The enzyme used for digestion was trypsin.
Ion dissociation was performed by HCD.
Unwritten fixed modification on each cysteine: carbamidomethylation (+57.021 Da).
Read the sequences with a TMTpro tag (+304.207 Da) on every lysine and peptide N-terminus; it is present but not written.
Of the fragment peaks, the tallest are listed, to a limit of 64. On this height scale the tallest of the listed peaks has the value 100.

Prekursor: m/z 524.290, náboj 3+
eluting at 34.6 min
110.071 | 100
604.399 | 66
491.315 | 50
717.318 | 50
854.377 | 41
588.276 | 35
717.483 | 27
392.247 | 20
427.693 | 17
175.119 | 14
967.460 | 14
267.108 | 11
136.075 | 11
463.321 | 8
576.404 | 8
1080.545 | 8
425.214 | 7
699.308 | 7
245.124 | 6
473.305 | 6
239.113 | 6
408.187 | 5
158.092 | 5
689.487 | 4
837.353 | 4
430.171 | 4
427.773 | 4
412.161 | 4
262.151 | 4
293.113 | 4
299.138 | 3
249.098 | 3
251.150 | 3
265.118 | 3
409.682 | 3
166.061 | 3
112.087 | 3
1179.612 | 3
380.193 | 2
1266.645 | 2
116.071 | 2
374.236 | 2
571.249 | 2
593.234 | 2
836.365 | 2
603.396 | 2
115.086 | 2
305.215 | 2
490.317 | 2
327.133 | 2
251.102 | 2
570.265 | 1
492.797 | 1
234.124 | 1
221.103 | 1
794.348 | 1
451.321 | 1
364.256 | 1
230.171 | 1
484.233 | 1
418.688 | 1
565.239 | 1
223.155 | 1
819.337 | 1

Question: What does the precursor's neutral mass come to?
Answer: 1569.848 Da, from (m/z − 1.00728) × 3.

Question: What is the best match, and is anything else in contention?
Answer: SVLIHEYYSR - secure, 99%

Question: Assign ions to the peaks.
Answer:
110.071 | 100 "imm(H)"
604.399 | 66 "b3"
491.315 | 50 "b2"
717.318 | 50 "y5"
854.377 | 41 "y6"
588.276 | 35 "y4"
717.483 | 27 "b4"
392.247 | 20 "b1"
427.693 | 17 "y6(2+)"
175.119 | 14 "y1"
967.460 | 14 "y7"
267.108 | 11 "int. HE"
136.075 | 11 "imm(Y)"
463.321 | 8 "a2"
576.404 | 8 "a3"
1080.545 | 8 "y8"
425.214 | 7 "y3"
699.308 | 7 "y5-18"
245.124 | 6 "y2-17"
473.305 | 6 "b2-18"
239.113 | 6 "int. HE-28"
408.187 | 5 "y3-17"
158.092 | 5 "y1-17"
689.487 | 4 "a4"
837.353 | 4 "y6-17"
430.171 | 4 "int. HEY"
427.773 | 4 "b5(2+)"
412.161 | 4 "int. HEY-18"
262.151 | 4 "y2"
293.113 | 4 "int. EY"
299.138 | 3 "int. YY-28"
249.098 | 3 "int. HE-18"
251.150 | 3 "int. IH"
265.118 | 3 "int. EY-28"
409.682 | 3 "n/a"
166.061 | 3 "n/a"
112.087 | 3 "imm(R-17)"
1179.612 | 3 "y9"
380.193 | 2 "int. IHE"
1266.645 | 2 "n/a"
116.071 | 2 "n/a"
374.236 | 2 "n/a"
571.249 | 2 "y4-17"
593.234 | 2 "int. HEYY"
836.365 | 2 "y6-18"
603.396 | 2 "n/a"
115.086 | 2 "n/a"
305.215 | 2 "tag ion"
490.317 | 2 "n/a"
327.133 | 2 "int. YY"
251.102 | 2 "int. YS"
570.265 | 1 "y4-18"
492.797 | 1 "n/a"
234.124 | 1 "n/a"
221.103 | 1 "n/a"
794.348 | 1 "n/a"
451.321 | 1 "n/a"
364.256 | 1 "n/a"
230.171 | 1 "n/a"
484.233 | 1 "y7(2+)"
418.688 | 1 "y6-18(2+)"
565.239 | 1 "n/a"
223.155 | 1 "int. IH-28"
819.337 | 1 "n/a"